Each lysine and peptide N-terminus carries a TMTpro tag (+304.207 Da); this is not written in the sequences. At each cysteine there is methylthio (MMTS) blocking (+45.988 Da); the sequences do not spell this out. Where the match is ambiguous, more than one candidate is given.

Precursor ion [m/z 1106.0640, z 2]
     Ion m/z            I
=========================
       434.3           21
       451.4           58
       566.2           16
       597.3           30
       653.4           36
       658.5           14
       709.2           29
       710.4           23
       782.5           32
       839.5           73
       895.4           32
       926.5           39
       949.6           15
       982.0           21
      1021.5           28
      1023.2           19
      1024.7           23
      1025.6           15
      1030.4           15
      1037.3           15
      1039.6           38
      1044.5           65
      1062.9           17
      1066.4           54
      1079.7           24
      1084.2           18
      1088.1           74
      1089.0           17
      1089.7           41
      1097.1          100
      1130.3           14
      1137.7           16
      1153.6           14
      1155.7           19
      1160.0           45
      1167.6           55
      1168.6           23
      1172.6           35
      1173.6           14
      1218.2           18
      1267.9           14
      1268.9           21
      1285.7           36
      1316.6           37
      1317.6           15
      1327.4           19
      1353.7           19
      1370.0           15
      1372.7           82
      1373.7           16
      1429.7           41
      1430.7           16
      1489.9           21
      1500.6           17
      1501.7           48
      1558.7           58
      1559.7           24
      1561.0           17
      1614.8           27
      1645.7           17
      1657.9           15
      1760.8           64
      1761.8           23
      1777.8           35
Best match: EYLESLQCLESDK
Est. probability: 99%
Modifications: only the fixed ones; Molecular formula: C83[13C]14H157N17[15N]4O32S2; Error: +1.7 ppm; Intensity explained: 64%; Cleavages seen: 12 of 12; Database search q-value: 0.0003; Observed mass: 2210.113 Da; Order not shown by the fragments: none
Matched peaks:
- b1, 434.3
- y1, 451.4
- y2, 566.2
- b2, 597.3
- y3, 653.4
- b3, 710.4
- y4, 782.5
- b4, 839.5
- y5, 895.4
- b5, 926.5
- b6-H2O, 1021.5
- b6, 1039.6
- y6, 1044.5
- precursor-H2O²⁺, 1097.1
- b7, 1167.6
- b7 iso1, 1168.6
- y7, 1172.6
- y7 iso1, 1173.6
- y8, 1285.7
- b8, 1316.6
- b8 iso1, 1317.6
- y9, 1372.7
- y9 iso1, 1373.7
- b9, 1429.7
- b9 iso1, 1430.7
- y10, 1501.7
- b10, 1558.7
- b10 iso1, 1559.7
- y11, 1614.8
- b11, 1645.7
- b12, 1760.8
- b12 iso1, 1761.8
- y12, 1777.8

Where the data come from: Taxonomy: Homo sapiens. Conditions of this sample: strain: neuroblastoma cell line expressing inducible ALK-BirA*; material: cells; extract: streptavidin pull-down of biotinylated proteins. Enzyme used for proteolysis: trypsin. Fragment spectra were generated by CID and measured on Orbitrap Fusion Lumos. Expect fragment mass errors of up to 0.5 m/z.